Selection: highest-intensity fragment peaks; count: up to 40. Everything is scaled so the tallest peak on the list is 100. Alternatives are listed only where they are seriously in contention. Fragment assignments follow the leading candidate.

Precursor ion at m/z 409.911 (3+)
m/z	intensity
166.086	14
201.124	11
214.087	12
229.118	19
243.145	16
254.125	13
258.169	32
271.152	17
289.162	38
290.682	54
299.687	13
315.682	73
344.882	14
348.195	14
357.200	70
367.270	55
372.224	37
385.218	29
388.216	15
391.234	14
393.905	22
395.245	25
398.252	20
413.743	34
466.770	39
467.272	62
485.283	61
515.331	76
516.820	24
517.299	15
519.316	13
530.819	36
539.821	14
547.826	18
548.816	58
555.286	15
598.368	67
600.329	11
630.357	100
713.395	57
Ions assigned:
  515.331 y4+
  258.169 y4++
  630.357 y5+ +D
  315.682 y5++
  372.224 y6++ +L
  398.252 b3+ +RQL
  485.283 b4+ +S
  243.145 b4++
  598.368 b5+ +L
  299.687 b5++
  713.395 b6+ +D
  357.200 b6++
  413.743 b7++ +I
  548.816 b9++ +NR
  385.218 y3-NH3+
  467.272 b4-H2O+
  290.682 b5-H2O++
  348.195 b6-H2O++
  201.124 internal-LS
  229.118 internal-LD
  271.152 internal-NR
Putative IDs:
1. RQLSLDINRL (very strong, 99%)
Modifications: none | Elemental formula: C52H94N18O16 | Share of listed intensity explained: 69% | Bonds covered: 6 of 9 | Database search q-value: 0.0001 | Source protein: Bromodomain-containing protein 3 (BRD3, Q15059) | Residues: 578-587 | Organism: Homo sapiens | Observed mass: 1226.711 Da

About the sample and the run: Material from Homo sapiens was analysed. Conditions of this sample: material: CD34-enriched hematopoietic progenitor cells from mobilized blood; clinical group: benign (no hematological malignancy); extract: HLA class I peptides (W6/32 immunoaffinity); method: nano-LC-MS/MS, Orbitrap Fusion Lumos, CID, positive. No protease step here; the peptides were measured undigested. Fragment ions were generated by CID.